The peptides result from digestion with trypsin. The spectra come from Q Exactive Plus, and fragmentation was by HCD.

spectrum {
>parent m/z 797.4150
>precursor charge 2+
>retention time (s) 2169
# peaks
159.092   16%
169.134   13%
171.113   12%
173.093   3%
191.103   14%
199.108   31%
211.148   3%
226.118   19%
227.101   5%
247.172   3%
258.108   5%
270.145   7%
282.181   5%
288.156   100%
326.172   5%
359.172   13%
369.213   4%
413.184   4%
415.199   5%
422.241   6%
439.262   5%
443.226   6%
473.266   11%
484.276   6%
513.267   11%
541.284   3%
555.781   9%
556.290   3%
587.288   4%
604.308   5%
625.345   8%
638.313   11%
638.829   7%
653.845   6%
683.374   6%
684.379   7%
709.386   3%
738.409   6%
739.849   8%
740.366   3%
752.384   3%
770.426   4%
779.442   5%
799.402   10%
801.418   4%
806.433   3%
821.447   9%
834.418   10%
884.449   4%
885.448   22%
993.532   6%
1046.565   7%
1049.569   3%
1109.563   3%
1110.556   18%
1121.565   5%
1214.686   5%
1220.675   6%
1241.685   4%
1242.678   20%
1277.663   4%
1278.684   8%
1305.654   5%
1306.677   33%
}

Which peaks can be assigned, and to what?
191.10	y2 +TA
288.16	y3 +P
484.28	y5 +PV
709.39	y7 +PQ
1121.57	y11
247.17	b3 +GGK[Label:2H(4)]
473.27	b5 +PE
738.41	b8 +PPA
885.45	b9 +M[Oxidation]
443.23	b9²⁺
1110.56	b11 +PQ
555.78	b11²⁺
604.31	b12²⁺ +P
1306.68	b13 +V
653.85	b13²⁺
173.09	y2-H2O
270.15	y3-H2O
369.21	y4-H2O
821.45	b9-CH4SO
1242.68	b13-CH4SO
1278.68	a13
171.11	int. PT-CO
199.11	int. PT
226.12	int. PQ
227.10	int. PE
413.18	int. PPAM[Oxidation]
422.24	int. PQPV

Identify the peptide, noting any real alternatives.
GGK[Label:2H(4)]PEPPAM[Oxidation]PQPVPTA
Est. probability: 99%

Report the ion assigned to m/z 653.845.
Ion: b13²⁺. m/z: 653.845. Corresponds to the first 13 residues (GGKPEPPAMPQPV), charge 2+.

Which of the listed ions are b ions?
b3, b5, b8, b9, b11, b12 and b13.

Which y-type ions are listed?
y2, y3, y5, y7 and y11.